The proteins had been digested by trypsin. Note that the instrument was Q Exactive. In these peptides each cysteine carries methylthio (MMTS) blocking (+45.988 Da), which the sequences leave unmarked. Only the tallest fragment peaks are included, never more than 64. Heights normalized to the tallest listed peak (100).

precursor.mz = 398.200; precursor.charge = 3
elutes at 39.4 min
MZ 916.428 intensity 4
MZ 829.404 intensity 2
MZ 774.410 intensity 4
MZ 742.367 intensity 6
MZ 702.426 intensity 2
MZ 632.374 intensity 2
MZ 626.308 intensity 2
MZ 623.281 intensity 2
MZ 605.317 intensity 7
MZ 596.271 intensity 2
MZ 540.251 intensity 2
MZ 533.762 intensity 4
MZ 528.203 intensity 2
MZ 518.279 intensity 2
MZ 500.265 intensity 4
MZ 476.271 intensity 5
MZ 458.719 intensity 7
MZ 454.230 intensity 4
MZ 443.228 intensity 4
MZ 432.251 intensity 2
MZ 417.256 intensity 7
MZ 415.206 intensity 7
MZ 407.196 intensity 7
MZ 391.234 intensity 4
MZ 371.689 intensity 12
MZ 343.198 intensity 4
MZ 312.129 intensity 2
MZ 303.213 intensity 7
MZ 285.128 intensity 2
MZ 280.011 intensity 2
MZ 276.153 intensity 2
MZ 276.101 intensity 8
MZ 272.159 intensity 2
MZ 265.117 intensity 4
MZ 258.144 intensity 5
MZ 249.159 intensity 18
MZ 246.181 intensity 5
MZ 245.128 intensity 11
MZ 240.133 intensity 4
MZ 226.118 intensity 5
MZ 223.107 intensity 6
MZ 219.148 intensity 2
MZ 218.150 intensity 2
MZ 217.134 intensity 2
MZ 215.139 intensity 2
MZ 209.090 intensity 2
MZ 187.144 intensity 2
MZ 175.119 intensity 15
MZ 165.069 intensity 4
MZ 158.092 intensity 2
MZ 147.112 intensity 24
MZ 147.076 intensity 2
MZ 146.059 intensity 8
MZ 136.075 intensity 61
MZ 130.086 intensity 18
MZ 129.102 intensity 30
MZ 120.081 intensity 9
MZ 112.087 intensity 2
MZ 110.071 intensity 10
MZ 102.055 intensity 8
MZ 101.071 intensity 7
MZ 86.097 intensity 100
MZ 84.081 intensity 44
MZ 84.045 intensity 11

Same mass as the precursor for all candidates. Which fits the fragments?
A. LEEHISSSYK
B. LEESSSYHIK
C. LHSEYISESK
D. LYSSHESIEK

Option D. The b and y ions that match come to 2 for A, 2 for B, 2 for C and 11 for D.

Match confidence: 0.99
Annotated peaks:
147.112  y1
276.153  y2
476.271  y4
605.317  y5
742.367  y6
371.689  y6^2
829.404  y7
415.206  y7^2
916.428  y8
458.719  y8^2
540.251  y9^2
129.102  y1-H2O
130.086  y1-NH3
258.144  y2-H2O
249.159  a2
312.129  internal-SSH
84.045  imm. E-H2O
84.081  imm. K-NH3
86.097  imm. L/I
102.055  imm. E
110.071  imm. H
136.075  imm. Y